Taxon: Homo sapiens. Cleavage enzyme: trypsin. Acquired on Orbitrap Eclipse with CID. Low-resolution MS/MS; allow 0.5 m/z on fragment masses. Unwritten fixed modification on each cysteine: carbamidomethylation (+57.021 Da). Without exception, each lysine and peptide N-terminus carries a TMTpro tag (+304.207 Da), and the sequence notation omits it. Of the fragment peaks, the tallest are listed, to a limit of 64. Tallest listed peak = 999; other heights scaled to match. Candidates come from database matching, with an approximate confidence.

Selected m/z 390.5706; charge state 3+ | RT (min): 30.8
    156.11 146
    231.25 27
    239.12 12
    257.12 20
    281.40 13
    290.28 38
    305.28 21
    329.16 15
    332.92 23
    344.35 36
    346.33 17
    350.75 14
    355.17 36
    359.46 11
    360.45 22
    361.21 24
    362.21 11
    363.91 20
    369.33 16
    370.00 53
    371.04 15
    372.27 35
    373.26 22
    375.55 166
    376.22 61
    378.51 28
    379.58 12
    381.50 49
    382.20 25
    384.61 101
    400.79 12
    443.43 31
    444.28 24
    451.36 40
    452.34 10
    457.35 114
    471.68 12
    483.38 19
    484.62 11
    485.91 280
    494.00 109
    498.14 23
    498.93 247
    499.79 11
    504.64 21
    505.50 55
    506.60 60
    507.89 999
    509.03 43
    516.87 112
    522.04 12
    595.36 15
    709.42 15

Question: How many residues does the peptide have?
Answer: 7 residues.

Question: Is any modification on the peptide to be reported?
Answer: No, there is none to report.

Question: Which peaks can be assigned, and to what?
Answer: 156.11 -> y1 | 231.25 -> b1 2+ | 344.35 -> b3 2+ | 355.17 -> y6 2+ | 384.61 -> prec-H2O 3+ | 457.35 -> b5 2+ | 498.93 -> b6-H2O 2+ | 507.89 -> b6 2+

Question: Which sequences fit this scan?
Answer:
#1 RPELLTH | confident